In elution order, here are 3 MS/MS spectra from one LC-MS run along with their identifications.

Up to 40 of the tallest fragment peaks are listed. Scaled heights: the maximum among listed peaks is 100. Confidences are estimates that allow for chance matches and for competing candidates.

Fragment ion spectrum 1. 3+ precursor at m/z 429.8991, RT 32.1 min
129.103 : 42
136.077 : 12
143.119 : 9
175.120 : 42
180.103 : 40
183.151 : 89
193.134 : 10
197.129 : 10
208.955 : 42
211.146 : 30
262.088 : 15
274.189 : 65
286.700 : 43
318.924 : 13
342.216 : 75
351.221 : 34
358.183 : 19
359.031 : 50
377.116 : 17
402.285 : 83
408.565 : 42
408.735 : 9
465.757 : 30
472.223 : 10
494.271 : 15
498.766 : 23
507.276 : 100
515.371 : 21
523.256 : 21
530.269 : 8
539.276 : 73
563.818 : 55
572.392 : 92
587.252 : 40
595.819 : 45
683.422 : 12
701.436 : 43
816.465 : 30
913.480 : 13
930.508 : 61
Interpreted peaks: 175.120 -> y1 +R; 274.189 -> y2 +V; 402.285 -> y3 +K; 515.371 -> y4 +L; 572.392 -> y5 +G; 286.700 -> y5(2+); 701.436 -> y6 +E; 351.221 -> y6(2+); 816.465 -> y7 +D; 408.735 -> y7(2+); 930.508 -> y8 +N; 465.757 -> y8(2+); 539.276 -> y9(2+) +M(ox); 595.819 -> y10(2+) +L; 211.146 -> b2 +PL; 358.183 -> b3 +M(ox); 472.223 -> b4 +N; 587.252 -> b5 +D; 683.422 -> y6-18; 342.216 -> y6-18(2+); 913.480 -> y8-17; 507.276 -> y9-64(2+); 530.269 -> y9-18(2+); 563.818 -> y10-64(2+); 193.134 -> b2-18; 523.256 -> b5-64; 183.151 -> a2; 408.565 -> parent-64(3+); 262.088 -> internal-M(ox)N; 377.116 -> internal-M(ox)ND
Putative peptide: PLM(ox)NDEGLKVR
Match probability: 99%
Modifications: oxidation on M3; Elemental formula: C54H94N16O18S; Backbone bonds with an ion: 10 of 10; Neutral mass: 1286.675 Da; Residues whose order the peaks leave open: none

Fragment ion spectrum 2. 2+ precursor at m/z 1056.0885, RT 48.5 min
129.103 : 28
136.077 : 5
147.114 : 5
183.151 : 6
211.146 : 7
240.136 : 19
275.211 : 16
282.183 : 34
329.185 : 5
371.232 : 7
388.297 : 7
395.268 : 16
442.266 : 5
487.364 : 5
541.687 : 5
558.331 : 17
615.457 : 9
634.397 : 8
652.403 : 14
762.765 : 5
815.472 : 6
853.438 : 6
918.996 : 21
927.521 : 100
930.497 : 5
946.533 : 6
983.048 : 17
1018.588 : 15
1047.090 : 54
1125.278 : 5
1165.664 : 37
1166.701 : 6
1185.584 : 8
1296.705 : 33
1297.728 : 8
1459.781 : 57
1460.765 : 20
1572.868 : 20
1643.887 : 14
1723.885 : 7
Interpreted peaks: 147.114 -> y1 +K; 275.211 -> y2 +K; 388.297 -> y3 +I; 487.364 -> y4 +V; 615.457 -> y5 +K; 1018.588 -> y9; 1165.664 -> y10 +F; 1296.705 -> y11 +M; 1459.781 -> y12 +Y; 1572.868 -> y13 +L; 1643.887 -> y14 +A; 927.521 -> y16(2+) +PL; 652.403 -> b6; 815.472 -> b7 +Y; 1723.885 -> b15; 918.996 -> b16(2+) +I; 983.048 -> b17(2+) +K; 129.103 -> y1-18; 240.136 -> b2-18; 634.397 -> b6-18; 853.438 -> b15-18(2+); 1047.090 -> parent-18(2+); 183.151 -> internal-PL-28; 211.146 -> internal-PL; 282.183 -> internal-PLA; 395.268 -> internal-PLAL; 558.331 -> internal-PLALY; 136.077 -> immonium Y
Putative peptide: EKPLALYMFSSNDKVIKK
Match probability: 99%
Modifications: none; Elemental formula: C97H159N23O27S; Backbone bonds with an ion: 12 of 17; Neutral mass: 2110.162 Da; Residues whose order the peaks leave open: E1-K2, P3-L4, S10-D13

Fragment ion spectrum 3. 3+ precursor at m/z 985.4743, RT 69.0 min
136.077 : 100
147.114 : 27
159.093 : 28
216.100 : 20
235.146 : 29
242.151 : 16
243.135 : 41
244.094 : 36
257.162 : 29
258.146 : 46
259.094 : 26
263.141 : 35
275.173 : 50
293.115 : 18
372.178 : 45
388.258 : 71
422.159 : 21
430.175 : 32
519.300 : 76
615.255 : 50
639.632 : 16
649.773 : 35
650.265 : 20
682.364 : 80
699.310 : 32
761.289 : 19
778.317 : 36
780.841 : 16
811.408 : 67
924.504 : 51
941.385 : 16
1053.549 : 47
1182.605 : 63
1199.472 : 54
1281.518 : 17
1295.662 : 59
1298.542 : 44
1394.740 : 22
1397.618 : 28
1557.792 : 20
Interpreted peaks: 147.114 -> y1 +K; 275.173 -> y2 +Q; 388.258 -> y3 +I; 519.300 -> y4 +M; 682.364 -> y5 +Y; 811.408 -> y6 +E; 1295.662 -> y10; 1394.740 -> y11 +V; 1557.792 -> y12 +Y; 244.094 -> b2 +NE; 430.175 -> b3 +W; 615.255 -> b5 +NA; 778.317 -> b6 +Y; 941.385 -> b7 +Y; 1199.472 -> b9 +EE; 1298.542 -> b10 +V; 1397.618 -> b11 +V; 257.162 -> y2-18; 258.146 -> y2-17; 761.289 -> b6-17; 1281.518 -> b10-17; 216.100 -> a2; 235.146 -> internal-VY-28; 242.151 -> internal-IQ; 243.135 -> internal-LE; 259.094 -> internal-EE; 263.141 -> internal-VY; 293.115 -> internal-YE; 372.178 -> internal-LEE; 422.159 -> internal-YEE; 136.077 -> immonium Y; 159.093 -> immonium W
Putative peptide: NEWNAYYEEVVYVLEEIEYMIQK
Match probability: 99%
Modifications: none; Elemental formula: C137H196N28O43S; Backbone bonds with an ion: 16 of 22; Neutral mass: 2953.401 Da; Residues whose order the peaks leave open: N1-E2, N4-A5, L14-I17

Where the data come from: The origin of the sample is Homo sapiens. The digestion used trypsin. Precursors were fragmented using HCD.